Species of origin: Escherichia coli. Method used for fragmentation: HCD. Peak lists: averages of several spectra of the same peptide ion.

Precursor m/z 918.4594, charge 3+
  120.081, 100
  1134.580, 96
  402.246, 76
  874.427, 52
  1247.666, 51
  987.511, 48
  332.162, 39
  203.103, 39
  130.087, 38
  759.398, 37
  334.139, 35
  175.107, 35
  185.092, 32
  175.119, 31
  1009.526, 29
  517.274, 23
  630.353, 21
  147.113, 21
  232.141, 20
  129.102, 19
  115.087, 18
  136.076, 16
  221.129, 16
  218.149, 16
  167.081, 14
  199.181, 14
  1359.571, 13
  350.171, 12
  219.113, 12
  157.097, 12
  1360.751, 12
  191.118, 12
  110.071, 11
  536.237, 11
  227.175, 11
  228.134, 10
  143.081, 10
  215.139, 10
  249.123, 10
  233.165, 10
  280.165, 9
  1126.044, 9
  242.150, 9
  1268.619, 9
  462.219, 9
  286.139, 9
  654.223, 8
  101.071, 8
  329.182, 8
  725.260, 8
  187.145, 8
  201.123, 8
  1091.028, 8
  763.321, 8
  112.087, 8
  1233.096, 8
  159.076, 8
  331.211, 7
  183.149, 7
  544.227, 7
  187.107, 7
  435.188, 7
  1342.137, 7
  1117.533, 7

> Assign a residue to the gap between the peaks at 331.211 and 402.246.
The match is alanine (A): gap 71.035, residue mass 71.037.

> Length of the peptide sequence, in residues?
A total of 24 residues.

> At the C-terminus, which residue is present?
Arginine [R].

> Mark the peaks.
mz,ion
175.12,y1
232.14,y2
331.21,y3
402.25,y4
517.27,y5
630.35,y6
759.40,y7
874.43,y8
987.51,y9
1134.58,y10
1247.67,y11
1360.75,y12
115.09,int AA-CO
129.10,int VG-CO
143.08,int AA
157.10,int VG
199.18,int II-CO
227.18,int II
228.13,int AVG
286.14,int DAV
101.07,immonium Q
112.09,immonium R-NH3
120.08,immonium F

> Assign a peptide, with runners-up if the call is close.
DM(ox)FEQAKKAAPC(cam)IIFIDEIDAVGR
ID confidence: very high

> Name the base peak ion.
Ion immonium F is the peak at m/z 120.081: the immonium ion of phenylalanine.

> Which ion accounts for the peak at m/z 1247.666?
m/z: 1247.666 | Ion: y11 | Description: the last 11 residues (IFIDEIDAVGR), charge 1+

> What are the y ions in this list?
y1, y2, y3, y4, y5, y6, y7, y8, y9, y10, y11 and y12.